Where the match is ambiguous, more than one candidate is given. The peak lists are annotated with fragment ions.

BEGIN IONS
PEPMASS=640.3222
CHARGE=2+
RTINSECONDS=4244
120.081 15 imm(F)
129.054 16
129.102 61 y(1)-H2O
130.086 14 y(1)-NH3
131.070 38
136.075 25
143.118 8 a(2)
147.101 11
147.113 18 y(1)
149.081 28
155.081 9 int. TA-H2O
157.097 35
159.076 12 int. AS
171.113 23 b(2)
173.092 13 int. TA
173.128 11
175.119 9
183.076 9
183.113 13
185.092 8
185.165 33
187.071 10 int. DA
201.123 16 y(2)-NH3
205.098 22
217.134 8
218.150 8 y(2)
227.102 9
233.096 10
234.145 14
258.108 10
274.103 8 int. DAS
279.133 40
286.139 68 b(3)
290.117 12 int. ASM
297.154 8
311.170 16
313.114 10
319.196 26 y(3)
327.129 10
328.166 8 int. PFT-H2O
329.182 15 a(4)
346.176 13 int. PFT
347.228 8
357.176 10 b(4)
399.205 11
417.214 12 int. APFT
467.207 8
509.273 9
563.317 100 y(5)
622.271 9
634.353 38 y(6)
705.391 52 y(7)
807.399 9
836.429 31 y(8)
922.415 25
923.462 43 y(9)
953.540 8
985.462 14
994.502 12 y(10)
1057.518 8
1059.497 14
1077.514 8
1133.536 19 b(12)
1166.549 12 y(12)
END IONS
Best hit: LGDASMAAPFTAK - 0.99
Molecular formula: C56H90N14O18S
Theoretical neutral mass: 1278.6278 Da
Mass error: +1.6 ppm
Intensity explained: 57%
Neutral mass: 1278.630 Da

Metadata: Sample organism: Marchantia polymorpha. The protein sample was treated with trypsin for digestion. Instrument: Orbitrap Exploris 480; fragmentation: HCD.